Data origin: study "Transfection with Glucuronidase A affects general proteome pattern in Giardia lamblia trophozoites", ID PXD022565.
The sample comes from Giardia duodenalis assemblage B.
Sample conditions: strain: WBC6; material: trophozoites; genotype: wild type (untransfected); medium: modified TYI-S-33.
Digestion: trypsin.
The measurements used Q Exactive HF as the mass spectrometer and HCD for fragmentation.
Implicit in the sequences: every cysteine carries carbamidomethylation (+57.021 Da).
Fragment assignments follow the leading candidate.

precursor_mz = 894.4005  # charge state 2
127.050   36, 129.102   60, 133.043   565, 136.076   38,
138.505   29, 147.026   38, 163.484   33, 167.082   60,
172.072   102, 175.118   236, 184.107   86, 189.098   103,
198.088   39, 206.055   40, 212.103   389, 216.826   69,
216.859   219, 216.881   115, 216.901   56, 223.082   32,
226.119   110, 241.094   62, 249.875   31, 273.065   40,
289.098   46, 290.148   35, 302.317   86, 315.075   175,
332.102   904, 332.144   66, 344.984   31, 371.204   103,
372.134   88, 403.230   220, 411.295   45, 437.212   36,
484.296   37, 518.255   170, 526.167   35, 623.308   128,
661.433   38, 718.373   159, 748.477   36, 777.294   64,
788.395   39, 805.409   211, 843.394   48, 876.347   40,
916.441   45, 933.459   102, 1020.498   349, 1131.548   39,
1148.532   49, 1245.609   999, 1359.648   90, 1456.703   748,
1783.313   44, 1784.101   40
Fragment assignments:
| m/z | ion |
|---|---|
| 133.043 | imm(C(cam)) |
| 172.072 | b2 |
| 175.118 | y1 |
| 184.107 | internal PN-CO |
| 212.103 | internal PN |
| 226.119 | internal PQ |
| 290.148 | y2 |
| 315.075 | b3-NH3 |
| 332.102 | b3 |
| 372.134 | internal CPN |
| 403.230 | y3 |
| 437.212 | internal PNPQ |
| 518.255 | y4 |
| 526.167 | b5-NH3 |
| 623.308 | y11^2+ |
| 718.373 | y6 |
| 805.409 | y7 |
| 916.441 | y8-NH3 |
| 933.459 | y8 |
| 1020.498 | y9 |
| 1245.609 | y11 |
| 1359.648 | y12 |
| 1456.703 | y13 |
Leading candidate: NGCPNPQSQSSIDLDR (0.99)
Elemental formula: C70H114N24O29S; Matched intensity: 75%; Bonds covered: 12 of 15; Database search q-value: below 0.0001; Protein: Uncharacterized protein (QR46_3955, A0A132NPW8); Order not shown by the fragments: N1-G2, P6-Q7, S11-I12